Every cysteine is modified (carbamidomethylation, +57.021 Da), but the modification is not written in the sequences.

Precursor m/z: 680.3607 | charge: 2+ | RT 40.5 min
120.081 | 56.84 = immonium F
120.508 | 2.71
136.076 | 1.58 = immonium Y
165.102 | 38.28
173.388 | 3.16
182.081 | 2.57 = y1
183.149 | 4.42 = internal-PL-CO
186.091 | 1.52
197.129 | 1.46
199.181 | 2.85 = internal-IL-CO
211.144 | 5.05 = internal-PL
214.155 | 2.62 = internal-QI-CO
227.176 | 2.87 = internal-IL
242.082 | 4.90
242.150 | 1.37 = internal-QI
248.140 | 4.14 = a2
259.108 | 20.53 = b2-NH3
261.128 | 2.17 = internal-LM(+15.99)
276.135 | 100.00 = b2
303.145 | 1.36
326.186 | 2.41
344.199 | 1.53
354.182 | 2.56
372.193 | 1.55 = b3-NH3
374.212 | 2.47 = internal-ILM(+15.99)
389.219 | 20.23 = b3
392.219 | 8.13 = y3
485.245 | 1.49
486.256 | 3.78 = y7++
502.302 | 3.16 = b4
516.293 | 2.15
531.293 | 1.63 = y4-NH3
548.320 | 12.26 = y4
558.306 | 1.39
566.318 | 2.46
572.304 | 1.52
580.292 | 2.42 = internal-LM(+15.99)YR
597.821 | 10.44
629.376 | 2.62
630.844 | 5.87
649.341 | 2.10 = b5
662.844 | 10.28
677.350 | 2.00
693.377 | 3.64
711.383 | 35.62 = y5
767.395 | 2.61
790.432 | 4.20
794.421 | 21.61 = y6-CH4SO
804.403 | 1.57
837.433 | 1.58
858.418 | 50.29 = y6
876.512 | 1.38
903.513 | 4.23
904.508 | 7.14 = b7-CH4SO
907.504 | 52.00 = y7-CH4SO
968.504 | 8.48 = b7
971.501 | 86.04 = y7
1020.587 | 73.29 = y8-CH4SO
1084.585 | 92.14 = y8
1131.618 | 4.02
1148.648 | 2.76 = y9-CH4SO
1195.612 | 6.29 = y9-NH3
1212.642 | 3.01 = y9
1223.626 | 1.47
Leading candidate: FQILM(+15.99)YRPLY (99%)
Formula: C66H98N14O15S
Calculated monoisotopic mass: 1358.7057 Da
Backbone bonds with an ion: 8 of 9

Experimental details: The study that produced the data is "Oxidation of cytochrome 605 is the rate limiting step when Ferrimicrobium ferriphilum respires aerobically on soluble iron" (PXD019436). Species sampled: Ferrimicrobium acidiphilum DSM 19497. The digest was prepared with trypsin. MS/MS on Orbitrap Fusion, fragmentation by HCD.